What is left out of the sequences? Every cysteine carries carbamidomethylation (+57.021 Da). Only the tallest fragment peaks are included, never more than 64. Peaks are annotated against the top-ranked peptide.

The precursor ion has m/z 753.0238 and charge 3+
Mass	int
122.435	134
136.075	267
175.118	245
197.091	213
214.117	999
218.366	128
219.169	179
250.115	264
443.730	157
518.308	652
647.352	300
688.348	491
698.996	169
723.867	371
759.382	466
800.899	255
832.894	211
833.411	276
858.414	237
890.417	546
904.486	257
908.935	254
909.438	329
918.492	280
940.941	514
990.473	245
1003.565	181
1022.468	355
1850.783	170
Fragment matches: y1 +R 175.118; y4 +PVF 518.308; y5 +E 647.352; y7 +EK 904.486; y8 +V 1003.565; y12^2+ 688.348; y13^2+ +A 723.867; y14^2+ +A 759.382; y15^2+ +M[Oxidation] 832.894; y16^2+ +D 890.417; y17^2+ +T 940.941; y18^2+ +Y 1022.468; b2 +VN 214.117; y15-CH4SO^2+ 800.899; y16-CH4SO^2+ 858.414; y17-CH4SO^2+ 908.935; y18-CH4SO^2+ 990.473; b2-NH3 197.091; imm(Y) 136.075; y17-CH4SO^2+ iso1 909.438
Rank 1: VNYTDM[Oxidation]AAGNNSVEKEPVFR (0.99)
PTMs: oxidation on M6
Chemical formula: C96H149N27O34S
Theoretical neutral mass: 2256.0481 Da
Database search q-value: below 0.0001
Taxon: Caenorhabditis elegans
Neutral mass: 2256.050 Da

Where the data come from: Organism(s): Caenorhabditis elegans. Experimental condition: material: embryos; treatment: heat stress (26 °C); extract: GFP-Trap immunoprecipitation. Digestion: trypsin. Instrument and fragmentation method: Orbitrap Exploris 480, HCD.